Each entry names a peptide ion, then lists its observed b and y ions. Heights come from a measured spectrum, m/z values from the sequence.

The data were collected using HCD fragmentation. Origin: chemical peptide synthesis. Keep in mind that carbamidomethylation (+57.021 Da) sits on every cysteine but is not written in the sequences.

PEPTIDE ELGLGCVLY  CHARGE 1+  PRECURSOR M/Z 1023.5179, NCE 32
1. 842.444: 26% "b(8)"
2. 729.360: 92% "b(7)"
3. 630.292: 64% "b(6)"
4. 470.261: 40% "b(5)"
5. 413.239: 30% "b(4)"
6. 300.155: 100% "b(3)"
7. 295.165: 32% "y(2)"
8. 243.134: 46% "b(2)"

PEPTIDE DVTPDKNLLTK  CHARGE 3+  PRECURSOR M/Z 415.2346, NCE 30
1. 928.546: 7% "y(8)"
2. 831.493: 27% "y(7)"
3. 770.368: 4% "b(7)"
4. 716.466: 16% "y(6)"
5. 588.372: 14% "y(5)"
6. 515.301: 52% "y(9)²⁺"
7. 474.329: 7% "y(4)"
8. 464.777: 100% "y(8)²⁺"
9. 416.250: 9% "y(7)²⁺"
10. 361.245: 14% "y(3)"
11. 316.150: 5% "b(3)"
12. 248.160: 38% "y(2)"
13. 215.103: 36% "b(2)"
14. 147.113: 30% "y(1)"

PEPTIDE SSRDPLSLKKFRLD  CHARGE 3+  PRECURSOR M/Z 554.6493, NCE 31
1. 1006.604: 10% "y(8)"
2. 984.547: 11% "b(9)"
3. 919.572: 5% "y(7)"
4. 856.452: 46% "b(8)"
5. 806.488: 30% "y(6)"
6. 743.368: 31% "b(7)"
7. 678.393: 94% "y(5)"
8. 666.388: 6% "y(11)²⁺"
9. 656.336: 18% "b(6)"
10. 630.359: 5% "b(11)²⁺"
11. 608.874: 100% "y(10)²⁺"
12. 556.825: 20% "b(10)²⁺"
13. 550.298: 62% "y(4)"
14. 543.252: 9% "b(5)"
15. 503.806: 17% "y(8)²⁺"
16. 492.777: 3% "b(9)²⁺"
17. 460.290: 14% "y(7)²⁺"
18. 446.199: 89% "b(4)"
19. 403.748: 29% "y(6)²⁺"
20. 403.230: 6% "y(3)"
21. 372.188: 9% "b(7)²⁺"
22. 339.700: 13% "y(5)²⁺"
23. 328.672: 3% "b(6)²⁺"
24. 272.130: 6% "b(5)²⁺"
25. 175.071: 2% "b(2)"